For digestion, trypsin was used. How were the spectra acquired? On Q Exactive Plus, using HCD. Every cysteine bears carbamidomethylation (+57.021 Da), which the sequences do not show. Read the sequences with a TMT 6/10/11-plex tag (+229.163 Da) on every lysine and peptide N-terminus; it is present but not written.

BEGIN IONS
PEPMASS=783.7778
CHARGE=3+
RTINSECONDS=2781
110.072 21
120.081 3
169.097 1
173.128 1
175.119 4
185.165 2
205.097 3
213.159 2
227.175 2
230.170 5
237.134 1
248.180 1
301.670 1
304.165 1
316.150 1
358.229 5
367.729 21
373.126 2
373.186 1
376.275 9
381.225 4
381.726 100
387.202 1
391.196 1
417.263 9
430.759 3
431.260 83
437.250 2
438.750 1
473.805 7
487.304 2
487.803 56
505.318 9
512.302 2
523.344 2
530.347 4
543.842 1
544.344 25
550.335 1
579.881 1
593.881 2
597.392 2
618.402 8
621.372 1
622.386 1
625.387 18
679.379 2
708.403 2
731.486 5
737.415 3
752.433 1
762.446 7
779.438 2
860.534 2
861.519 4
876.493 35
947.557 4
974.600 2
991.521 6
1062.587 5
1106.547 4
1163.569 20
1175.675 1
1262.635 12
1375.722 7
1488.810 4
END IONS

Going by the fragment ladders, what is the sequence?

The precursor has m/z 783.7778 and charge 3+, which gives a neutral mass of 2348.312 Da.

y ions, from the C-terminus, starting at water plus a proton (19.018):
y1 175.119: +156.101 = R
y3 437.250: +262.131 = a gap that may be V + Y (this step gives no order)
y4 550.335: +113.085 = L/I
y5 621.372: +71.037 = A
y6 708.403: +87.031 = S
y7 779.438: +71.035 = A
y8 876.493: +97.055 = P
y9 991.521: +115.028 = D
y10 1106.547: +115.026 = D
y11 1163.569: +57.022 = G
y12 1262.635: +99.066 = V
y13 1375.722: +113.087 = L/I
y14 1488.810: +113.088 = L/I
Final y -> MH+: 860.51 = an unresolved gap

b ions, from the N-terminus, starting at a proton (1.007):
b1 358.229: +357.222 = Q with the terminal +229.16
b3 512.302: +154.073 = a gap that may be G + P (this step gives no order)
b4 625.387: +113.085 = L/I
b5 762.446: +137.059 = H
b6 861.519: +99.073 = V
b7 974.600: +113.081 = L/I

Result: Q<gap 154.073>LHVLLVGDDPASAL<gap 262.131>R, incomplete where a mass is shown. L is written for L/I.

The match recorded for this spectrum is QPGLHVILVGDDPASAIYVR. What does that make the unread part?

154.073 Da is PG, whose residues add up to 154.074.
262.131 Da is YV, whose residues add up to 262.132.
The peptide's calculated mass is 2348.306 Da.

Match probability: 99%
Fragment ions: 110.072 is H immonium | 169.097 is int. PA | 175.119 is y1 | 185.165 is int. VI-CO | 213.159 is int. VI | 227.175 is int. IL | 230.170 is tag ion | 237.134 is int. HV | 358.229 is b1 | 381.726 is b5 2+ | 431.260 is b6 2+ | 437.250 is y3 | 438.750 is y8 2+ | 487.803 is b7 2+ | 512.302 is b3 | 544.344 is b8 2+ | 550.335 is y4 | 593.881 is b9 2+ | 597.392 is a4 | 621.372 is y5 | 622.386 is b10 2+ | 625.387 is b4 | 708.403 is y6 | 737.415 is b12 2+ | 762.446 is b5 | 779.438 is y7 | 861.519 is b6 | 876.493 is y8 | 974.600 is b7 | 991.521 is y9 | 1106.547 is y10 | 1163.569 is y11 | 1262.635 is y12 | 1375.722 is y13 | 1488.810 is y14